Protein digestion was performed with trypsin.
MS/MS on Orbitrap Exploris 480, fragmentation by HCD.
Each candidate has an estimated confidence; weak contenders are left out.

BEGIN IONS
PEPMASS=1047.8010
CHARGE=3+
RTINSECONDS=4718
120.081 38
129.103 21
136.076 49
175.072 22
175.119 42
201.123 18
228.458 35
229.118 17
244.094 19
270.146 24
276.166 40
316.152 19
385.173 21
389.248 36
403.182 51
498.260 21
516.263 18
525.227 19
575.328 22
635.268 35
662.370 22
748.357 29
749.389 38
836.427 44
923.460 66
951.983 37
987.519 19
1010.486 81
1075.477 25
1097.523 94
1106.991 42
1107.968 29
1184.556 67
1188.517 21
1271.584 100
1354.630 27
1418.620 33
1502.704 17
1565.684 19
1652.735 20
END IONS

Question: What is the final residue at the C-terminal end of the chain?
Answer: R, that is, arginine.

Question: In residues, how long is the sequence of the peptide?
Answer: Number of residues: 29.

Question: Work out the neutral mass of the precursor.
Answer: Computed: 3140.381 Da. Method: (m/z − 1.00728) × 3.

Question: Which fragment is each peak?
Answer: 175.119 = y1 +R | 276.166 = y2 +T | 389.248 = y3 +L | 575.328 = y4 +W | 662.370 = y5 +S | 749.389 = y6 +S | 836.427 = y7 +S | 923.460 = y8 +S | 1010.486 = y9 +S | 1097.523 = y10 +S | 1184.556 = y11 +S | 1271.584 = y12 +S | 1418.620 = y13 +M(ox) | 1565.684 = y14 +F | 1652.735 = y15 +S | 1106.991 = y21++ | 1188.517 = y22++ +Y | 175.072 = b2 +SS | 403.182 = b4 +LD | 516.263 = b5 +L | 1354.630 = y13-CH4SO | 270.146 = b3-H2O | 385.173 = b4-H2O | 498.260 = b5-H2O | 748.357 = b7-H2O | 201.123 = internal-SL | 229.118 = internal-LD | 316.152 = internal-SLD | 120.081 = imm F | 136.076 = imm Y

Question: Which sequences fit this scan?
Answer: SSLDLSYYPTSSSTSFM(ox)SSSSSSSSWLTR
Reliability: 99%

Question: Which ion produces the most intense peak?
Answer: The peak at m/z 1271.584 is assigned to y12, which represents the last 12 residues (SSSSSSSSWLTR), charge 1+.

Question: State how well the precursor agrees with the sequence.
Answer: The theoretical m/z is 1047.7995, which gives an error of +1.4 ppm.